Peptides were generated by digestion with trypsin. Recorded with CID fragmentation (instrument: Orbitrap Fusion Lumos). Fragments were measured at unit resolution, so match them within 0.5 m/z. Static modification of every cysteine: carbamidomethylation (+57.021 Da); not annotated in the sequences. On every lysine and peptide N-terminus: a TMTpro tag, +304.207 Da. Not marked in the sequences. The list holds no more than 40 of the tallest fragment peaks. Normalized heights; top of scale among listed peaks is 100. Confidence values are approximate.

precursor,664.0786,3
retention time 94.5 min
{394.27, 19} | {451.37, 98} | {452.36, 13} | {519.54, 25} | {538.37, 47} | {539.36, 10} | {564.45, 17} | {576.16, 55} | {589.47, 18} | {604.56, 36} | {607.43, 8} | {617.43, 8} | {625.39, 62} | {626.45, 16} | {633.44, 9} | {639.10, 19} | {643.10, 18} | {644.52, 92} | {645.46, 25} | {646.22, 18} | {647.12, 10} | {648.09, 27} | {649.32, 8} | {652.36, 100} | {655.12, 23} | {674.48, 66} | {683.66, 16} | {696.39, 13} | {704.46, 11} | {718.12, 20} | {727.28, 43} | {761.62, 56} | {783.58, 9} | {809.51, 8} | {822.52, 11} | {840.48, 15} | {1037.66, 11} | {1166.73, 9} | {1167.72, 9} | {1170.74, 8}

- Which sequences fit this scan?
  LLLPPAQIGSASSK - 99%

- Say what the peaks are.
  {"y1": 451.37, "b3": 644.52, "y3": 625.39, "b13-H2O++": 761.62, "b8++": 576.16, "y2": 538.37, "b12++": 727.28, "b9++": 604.56, "b10++": 648.09, "b7++": 519.54, "b3 iso1": 645.46, "b12-H2O++": 718.12, "b10-H2O++": 639.10, "b11++": 683.66, "y6": 840.48, "y4": 696.39, "y1 iso1": 452.36, "y6-H2O": 822.52, "b7": 1037.66, "y2 iso1": 539.36, "y5": 783.58, "y3-H2O": 607.43}